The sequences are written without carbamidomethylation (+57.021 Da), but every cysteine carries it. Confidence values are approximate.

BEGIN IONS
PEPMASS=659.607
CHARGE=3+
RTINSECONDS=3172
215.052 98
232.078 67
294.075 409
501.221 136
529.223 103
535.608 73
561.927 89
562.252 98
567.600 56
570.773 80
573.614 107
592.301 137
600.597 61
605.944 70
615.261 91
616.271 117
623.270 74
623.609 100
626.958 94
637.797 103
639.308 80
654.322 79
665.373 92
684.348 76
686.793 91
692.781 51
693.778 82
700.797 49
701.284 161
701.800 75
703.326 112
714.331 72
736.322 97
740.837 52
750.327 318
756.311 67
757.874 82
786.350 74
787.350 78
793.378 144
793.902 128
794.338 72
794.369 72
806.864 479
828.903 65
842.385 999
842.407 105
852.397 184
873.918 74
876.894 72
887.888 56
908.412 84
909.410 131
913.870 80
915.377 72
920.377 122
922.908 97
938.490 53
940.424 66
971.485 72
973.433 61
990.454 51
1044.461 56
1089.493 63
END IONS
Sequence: FGGEHIPNS[Phospho]PFHVLACD (confidence 0.65); something unlisted (confidence 0.35)
Measured neutral mass: 1975.799 Da
Explained peaks:
* 294.075 = y2
* 623.270 = b11-18^2+
* 626.958 = p-98^3+
* 665.373 = internal PFHVLA
* 700.797 = b12^2+
* 714.331 = y6
* 750.327 = b13^2+
* 757.874 = b14-98^2+
* 806.864 = b14^2+
* 842.385 = b15^2+
* 852.397 = b8
* 915.377 = y16^2+
* 940.424 = y8-18

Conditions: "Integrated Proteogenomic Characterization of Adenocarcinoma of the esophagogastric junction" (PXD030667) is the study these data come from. This sample is of Homo sapiens origin. Digestion protease: trypsin. Instrument of acquisition: autoflex.